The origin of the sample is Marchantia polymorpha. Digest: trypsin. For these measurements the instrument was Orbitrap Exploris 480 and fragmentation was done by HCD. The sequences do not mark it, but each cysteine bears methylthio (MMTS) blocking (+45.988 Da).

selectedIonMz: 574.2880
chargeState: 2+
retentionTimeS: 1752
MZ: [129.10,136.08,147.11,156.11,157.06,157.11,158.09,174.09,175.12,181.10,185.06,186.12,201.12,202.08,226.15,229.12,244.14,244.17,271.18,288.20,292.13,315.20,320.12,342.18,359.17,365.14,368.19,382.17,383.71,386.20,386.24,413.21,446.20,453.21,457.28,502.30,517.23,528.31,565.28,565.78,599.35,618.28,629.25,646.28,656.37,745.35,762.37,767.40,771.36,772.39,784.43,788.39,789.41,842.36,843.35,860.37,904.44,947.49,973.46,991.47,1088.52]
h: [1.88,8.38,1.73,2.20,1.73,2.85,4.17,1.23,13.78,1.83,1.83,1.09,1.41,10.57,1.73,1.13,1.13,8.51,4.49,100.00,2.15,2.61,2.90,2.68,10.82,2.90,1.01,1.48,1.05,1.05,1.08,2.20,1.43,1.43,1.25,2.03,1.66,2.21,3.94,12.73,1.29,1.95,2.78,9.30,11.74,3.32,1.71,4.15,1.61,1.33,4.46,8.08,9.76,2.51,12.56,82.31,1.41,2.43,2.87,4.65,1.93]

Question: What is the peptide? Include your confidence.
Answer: RSDSAEVDLR (99%)

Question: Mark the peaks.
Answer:
157.11: y1-H2O
158.09: y1-NH3
175.12: y1
201.12: internal EV-CO
229.12: internal EV
244.14: b2
271.18: y2-NH3
288.20: y2
359.17: b3
386.20: y3-NH3
446.20: b4
502.30: y4
517.23: b5
565.28: p-H2O++
565.78: p-NH3++
618.28: a6
629.25: b6-NH3
646.28: b6
745.35: b7
789.41: y7
842.36: b8-H2O
843.35: b8-NH3
860.37: b8
904.44: y8
973.46: b9
991.47: y9